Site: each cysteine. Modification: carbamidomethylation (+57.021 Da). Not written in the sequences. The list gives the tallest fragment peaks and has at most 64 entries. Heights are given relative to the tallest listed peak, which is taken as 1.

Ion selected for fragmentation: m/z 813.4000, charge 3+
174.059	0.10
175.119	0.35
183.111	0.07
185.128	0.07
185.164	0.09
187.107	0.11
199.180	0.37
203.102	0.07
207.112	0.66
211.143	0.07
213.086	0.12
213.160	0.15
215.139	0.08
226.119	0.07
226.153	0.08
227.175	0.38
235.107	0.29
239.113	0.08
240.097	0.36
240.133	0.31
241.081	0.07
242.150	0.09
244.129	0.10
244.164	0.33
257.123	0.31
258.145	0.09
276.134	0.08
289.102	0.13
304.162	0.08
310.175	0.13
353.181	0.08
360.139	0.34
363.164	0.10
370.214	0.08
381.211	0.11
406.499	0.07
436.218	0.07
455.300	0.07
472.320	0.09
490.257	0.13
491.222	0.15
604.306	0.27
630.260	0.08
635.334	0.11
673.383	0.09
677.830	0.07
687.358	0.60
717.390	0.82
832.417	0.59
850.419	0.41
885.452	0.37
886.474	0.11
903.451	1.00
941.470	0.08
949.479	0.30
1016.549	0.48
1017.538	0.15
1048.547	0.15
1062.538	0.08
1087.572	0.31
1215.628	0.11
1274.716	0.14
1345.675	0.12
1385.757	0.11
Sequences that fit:
1. SFQQLTMEKEQ(deam)ALADLNSVER (0.50)
2. SFQQLTMEKEQALADLNSVER at M+1 (0.45)
Organism: Homo sapiens
Identified fragments, assuming the first:
* 903.451 = y8
* 717.390 = y6
* 207.112 = a2
* 687.358 = b6-H2O
* 832.417 = y7
* 1016.549 = y9
* 885.452 = y8-H2O
* 175.119 = y1
* 1087.572 = y10
* 240.133 = int. EK-H2O
* 257.123 = int. QQ
* 235.107 = b2
* 604.306 = b5
* 491.222 = b4
* 490.257 = y4
* 1345.675 = y12
* 187.107 = int. SV
* 363.164 = b3
* 242.150 = int. QL
* 258.145 = int. EK
* 276.134 = int. FQ
* 304.162 = y2
* 215.139 = int. LT
* 185.128 = int. AL

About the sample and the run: The sample originates from Homo sapiens. Recorded for this sample: material: colon mucosa biopsy (sigmoid); clinical group: ulcerative colitis (non-inflamed tissue); method: nanoLC C18, Q Exactive Plus, positive DDA, label-free. Protein cleavage by trypsin. The fragmentation method was HCD.